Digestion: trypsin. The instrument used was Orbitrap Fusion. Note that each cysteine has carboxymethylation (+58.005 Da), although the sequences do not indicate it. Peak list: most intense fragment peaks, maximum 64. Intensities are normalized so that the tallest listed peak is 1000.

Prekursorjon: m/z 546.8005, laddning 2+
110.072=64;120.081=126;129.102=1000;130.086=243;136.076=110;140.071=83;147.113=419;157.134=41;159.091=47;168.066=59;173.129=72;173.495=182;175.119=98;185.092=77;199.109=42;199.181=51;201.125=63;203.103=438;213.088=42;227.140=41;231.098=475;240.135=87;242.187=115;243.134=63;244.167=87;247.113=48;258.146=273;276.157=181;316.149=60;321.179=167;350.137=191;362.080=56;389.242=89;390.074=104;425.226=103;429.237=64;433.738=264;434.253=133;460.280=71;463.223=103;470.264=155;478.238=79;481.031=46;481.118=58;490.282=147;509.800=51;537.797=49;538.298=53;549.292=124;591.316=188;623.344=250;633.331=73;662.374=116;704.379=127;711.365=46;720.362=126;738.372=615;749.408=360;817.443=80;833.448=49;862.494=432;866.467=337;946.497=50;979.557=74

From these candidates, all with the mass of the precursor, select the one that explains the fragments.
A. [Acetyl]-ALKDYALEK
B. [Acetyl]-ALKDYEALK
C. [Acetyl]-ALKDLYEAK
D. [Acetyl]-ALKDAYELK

A, which is [Acetyl]-ALKDYALEK.

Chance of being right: 99%
Fragment ions: 129.102: y1-18 | 130.086: y1-17 | 136.076: immonium Y | 147.113: y1 | 227.140: b2 | 258.146: y2-18 | 276.157: y2 | 350.137: internal-DYA | 389.242: y3 | 425.226: y7-17^2 | 433.738: y7^2 | 460.280: y4 | 463.223: internal-DYAL | 470.264: b4 | 490.282: y8^2 | 537.797: precursor-18^2 | 538.298: precursor-18^2 isotope | 623.344: y5 | 633.331: b5 | 720.362: y6-18 | 738.372: y6 | 817.443: b7 | 866.467: y7 | 946.497: b8 | 979.557: y8